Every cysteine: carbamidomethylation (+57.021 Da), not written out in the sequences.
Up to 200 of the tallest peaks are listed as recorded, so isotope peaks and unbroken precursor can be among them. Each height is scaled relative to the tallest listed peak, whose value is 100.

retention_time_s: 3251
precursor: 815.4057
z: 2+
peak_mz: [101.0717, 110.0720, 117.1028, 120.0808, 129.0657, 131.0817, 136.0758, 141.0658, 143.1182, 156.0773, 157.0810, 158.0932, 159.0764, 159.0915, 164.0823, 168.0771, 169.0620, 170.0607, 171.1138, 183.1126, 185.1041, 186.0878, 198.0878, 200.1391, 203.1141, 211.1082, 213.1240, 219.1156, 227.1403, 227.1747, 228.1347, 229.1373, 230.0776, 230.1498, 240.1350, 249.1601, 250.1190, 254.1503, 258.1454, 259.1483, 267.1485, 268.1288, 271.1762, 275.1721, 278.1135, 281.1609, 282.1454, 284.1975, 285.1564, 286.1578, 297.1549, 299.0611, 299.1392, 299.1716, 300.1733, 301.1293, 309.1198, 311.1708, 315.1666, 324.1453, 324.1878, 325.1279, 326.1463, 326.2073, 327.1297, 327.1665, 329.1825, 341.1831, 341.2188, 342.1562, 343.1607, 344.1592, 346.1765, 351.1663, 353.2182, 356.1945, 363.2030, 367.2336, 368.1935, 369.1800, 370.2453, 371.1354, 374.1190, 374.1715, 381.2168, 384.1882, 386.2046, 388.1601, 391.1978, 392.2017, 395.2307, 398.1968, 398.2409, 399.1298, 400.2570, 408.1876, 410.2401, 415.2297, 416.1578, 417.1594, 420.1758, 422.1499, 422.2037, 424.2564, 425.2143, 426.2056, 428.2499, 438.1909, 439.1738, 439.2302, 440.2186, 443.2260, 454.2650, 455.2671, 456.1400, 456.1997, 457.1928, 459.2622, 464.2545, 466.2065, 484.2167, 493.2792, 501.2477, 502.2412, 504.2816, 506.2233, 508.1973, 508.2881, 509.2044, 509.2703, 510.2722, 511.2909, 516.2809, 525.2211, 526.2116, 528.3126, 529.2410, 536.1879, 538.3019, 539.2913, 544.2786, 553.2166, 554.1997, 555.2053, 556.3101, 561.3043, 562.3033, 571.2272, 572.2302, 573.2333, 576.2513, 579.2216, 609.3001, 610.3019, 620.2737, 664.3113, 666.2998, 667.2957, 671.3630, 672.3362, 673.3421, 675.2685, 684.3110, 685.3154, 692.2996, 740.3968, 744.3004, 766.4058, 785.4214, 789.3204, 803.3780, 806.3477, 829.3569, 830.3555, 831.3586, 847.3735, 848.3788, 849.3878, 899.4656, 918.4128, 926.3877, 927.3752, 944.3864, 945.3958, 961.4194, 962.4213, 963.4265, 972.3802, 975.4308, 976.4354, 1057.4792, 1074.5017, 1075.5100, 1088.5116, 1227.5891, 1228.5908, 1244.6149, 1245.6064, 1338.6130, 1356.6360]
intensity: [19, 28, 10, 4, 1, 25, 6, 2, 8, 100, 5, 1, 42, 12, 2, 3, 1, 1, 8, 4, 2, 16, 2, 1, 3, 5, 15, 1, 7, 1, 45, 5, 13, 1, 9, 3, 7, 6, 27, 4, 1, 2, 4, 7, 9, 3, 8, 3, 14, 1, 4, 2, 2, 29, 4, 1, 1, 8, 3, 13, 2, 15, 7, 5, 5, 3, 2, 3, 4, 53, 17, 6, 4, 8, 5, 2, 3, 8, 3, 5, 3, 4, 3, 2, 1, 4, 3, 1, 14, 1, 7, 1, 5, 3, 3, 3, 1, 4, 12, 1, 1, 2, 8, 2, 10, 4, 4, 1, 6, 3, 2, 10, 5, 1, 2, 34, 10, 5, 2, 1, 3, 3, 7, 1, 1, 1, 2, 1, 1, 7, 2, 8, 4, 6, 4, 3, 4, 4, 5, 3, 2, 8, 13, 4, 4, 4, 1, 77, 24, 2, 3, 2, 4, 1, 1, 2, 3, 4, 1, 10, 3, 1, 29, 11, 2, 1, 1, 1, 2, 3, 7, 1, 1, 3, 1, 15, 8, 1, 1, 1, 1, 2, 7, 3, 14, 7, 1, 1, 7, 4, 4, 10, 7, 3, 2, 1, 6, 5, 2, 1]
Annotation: 156.08: y1 +H, 342.16: y2 +W, 456.20: y3 +N, 571.23: y4 +N[Deamidated], 684.31: y5 +I, 847.37: y6 +Y, 961.42: y7 +N, 1074.50: y8 +L, 1244.61: y10 +GL, 159.08: b2 +SA, 258.15: b3 +V, 386.20: b4 +Q, 443.23: b5 +G, 556.31: b6 +L, 324.15: y2-H2O, 438.19: y3-H2O, 439.17: y3-NH3, 553.22: y4-H2O, 554.20: y4-NH3, 830.36: y6-NH3, 944.39: y7-NH3, 1057.48: y8-NH3, 529.24: y8-NH3²⁺, 1227.59: y10-NH3, 141.07: b2-H2O, 240.14: b3-H2O, 368.19: b4-H2O, 369.18: b4-NH3, 425.21: b5-H2O, 538.30: b6-H2O, 766.41: b8-NH3, 131.08: a2, 230.15: a3, 415.23: a5, 528.31: a6, 143.12: internal-AV-CO, 158.09: internal-QG-CO, 171.11: internal-AV, 186.09: internal-QG, 200.14: internal-VQ-CO, 227.17: internal-LL, 228.13: internal-VQ, 230.08: internal-N[Deamidated]N, 250.12: internal-NY-CO, 278.11: internal-NY, 284.20: internal-GLL, 285.16: internal-VQG, 299.17: internal-AVQ, 301.13: internal-NW, 341.22: internal-LLN, 343.16: internal-IN[Deamidated]N, 356.19: internal-AVQG, 391.20: internal-LNY, 398.24: internal-VQGL, 416.16: internal-N[Deamidated]NW, 504.28: internal-LLNY, 506.22: internal-NYIN[Deamidated], 101.07: immonium Q, 110.07: immonium H, 136.08: immonium Y, 159.09: immonium W, 157.08: y1 isotope, 229.14: internal-VQ isotope, 259.15: b3 isotope, 286.16: internal-VQG isotope, 300.17: internal-AVQ isotope, 392.20: internal-LNY isotope, 417.16: internal-N[Deamidated]NW isotope, 555.21: y4-NH3 isotope, 572.23: y4 isotope, 573.23: y4 2nd isotope, 685.32: y5 isotope, 831.36: y6-NH3 isotope, 848.38: y6 isotope, 849.39: y6 2nd isotope, 945.40: y7-NH3 isotope, 962.42: y7 isotope, 963.43: y7 2nd isotope, 1075.51: y8 isotope, 1228.59: y10-NH3 isotope
Proposed sequence: SAVQGLLNYIN[Deamidated]NWH [0.75]; else SAVQGLLNYINN[Deamidated]WH [0.25]
From protein: Izumo sperm-egg fusion protein 4 (IZUMO4, Q1ZYL8); Location: 165-178; Taxon: Homo sapiens; Precursor neutral mass: 1628.797 Da

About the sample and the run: organism=Homo sapiens. Sample details: material: ejaculated spermatozoa. MS/MS fragmentation: HCD.